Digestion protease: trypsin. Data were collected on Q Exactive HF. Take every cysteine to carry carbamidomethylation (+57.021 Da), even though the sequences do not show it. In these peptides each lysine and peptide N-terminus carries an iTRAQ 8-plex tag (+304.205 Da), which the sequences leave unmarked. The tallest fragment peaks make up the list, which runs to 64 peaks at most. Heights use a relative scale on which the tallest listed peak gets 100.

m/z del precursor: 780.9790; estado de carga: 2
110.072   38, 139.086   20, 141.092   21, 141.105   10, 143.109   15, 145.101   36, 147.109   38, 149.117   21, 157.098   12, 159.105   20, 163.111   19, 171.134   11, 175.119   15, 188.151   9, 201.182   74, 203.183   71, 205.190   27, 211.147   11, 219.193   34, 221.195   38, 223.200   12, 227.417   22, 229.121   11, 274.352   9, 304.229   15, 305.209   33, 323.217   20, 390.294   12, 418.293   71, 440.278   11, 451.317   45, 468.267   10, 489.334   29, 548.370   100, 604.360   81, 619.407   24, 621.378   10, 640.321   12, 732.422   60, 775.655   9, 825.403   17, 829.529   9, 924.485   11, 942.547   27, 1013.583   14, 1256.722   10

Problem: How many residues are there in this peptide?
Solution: The peptide has 9 residues.

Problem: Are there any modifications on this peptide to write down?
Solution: No modifications to list.

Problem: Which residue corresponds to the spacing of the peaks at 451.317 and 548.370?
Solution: They sit 97.053 apart, and that matches proline (P) (residue mass 97.053).

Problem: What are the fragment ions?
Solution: 305.21 [cleaved tag], 390.29 [a1], 418.29 [b1], 451.32 [y1], 489.33 [b2], 548.37 [y2], 604.36 [b3], 619.41 [y3], 732.42 [b4], 829.53 [y5], 942.55 [b6], 1013.58 [b7]

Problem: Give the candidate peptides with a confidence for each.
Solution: LADQPLAPK
Confidence in the match: 0.99

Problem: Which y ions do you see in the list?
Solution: y1, y2, y3 and y5.